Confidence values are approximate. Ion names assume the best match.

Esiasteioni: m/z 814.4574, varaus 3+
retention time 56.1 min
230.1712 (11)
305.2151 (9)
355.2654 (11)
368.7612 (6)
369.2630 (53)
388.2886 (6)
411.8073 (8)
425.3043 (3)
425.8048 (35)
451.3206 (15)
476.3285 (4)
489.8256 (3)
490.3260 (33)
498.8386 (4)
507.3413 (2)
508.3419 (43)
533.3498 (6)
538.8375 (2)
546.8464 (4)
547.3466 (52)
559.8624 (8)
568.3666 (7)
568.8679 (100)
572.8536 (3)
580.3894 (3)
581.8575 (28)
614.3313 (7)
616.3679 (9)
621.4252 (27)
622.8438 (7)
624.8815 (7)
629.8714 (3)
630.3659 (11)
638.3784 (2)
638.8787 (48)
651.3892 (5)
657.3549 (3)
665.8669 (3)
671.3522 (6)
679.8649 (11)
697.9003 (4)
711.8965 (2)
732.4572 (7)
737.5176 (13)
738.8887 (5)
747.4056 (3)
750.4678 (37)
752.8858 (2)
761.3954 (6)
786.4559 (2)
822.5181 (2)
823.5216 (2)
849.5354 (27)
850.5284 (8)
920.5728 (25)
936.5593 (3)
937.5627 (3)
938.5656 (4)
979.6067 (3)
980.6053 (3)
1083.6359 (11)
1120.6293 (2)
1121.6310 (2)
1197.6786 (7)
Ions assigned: y(1) +K(tmtpro) 451.3206, y(2) +G 508.3419, y(3) +L 621.4252, y(4) +E 750.4678, y(5) +V 849.5354, y(6) +A 920.5728, y(7) +Y 1083.6359, y(8) +N 1197.6786, b(1) +(tmtpro)-K(tmtpro) 737.5176, b(1)++ 369.2630, b(2)++ +L 425.8048, b(3)++ +E 490.3260, b(4)++ +N 547.3466, b(5)++ +C(triox) 622.8438, b(6)++ +N 679.8649, b(7)++ +Y 761.3954, y(4)-H2O 732.4572, b(4)-NH3++ 538.8375, b(5)-NH3++ 614.3313, b(6)-NH3++ 671.3522, b(7)-NH3++ 752.8858, intact tag 305.2151
Leading candidate: (tmtpro)-K(tmtpro)LENC(triox)NYAVELGK(tmtpro)
Probability correct: 0.60
Close rivals: (tmtpro)-K(tmtpro)IENC(triox)NYAVELGK(tmtpro) (0.30)
The I/L forms fit the peaks equally well.
Observed mass: 2440.350 Da

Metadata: The origin of the sample is Homo sapiens. The sample: material: cells. Proteins were proteolysed with trypsin. Fragmentation method: HCD.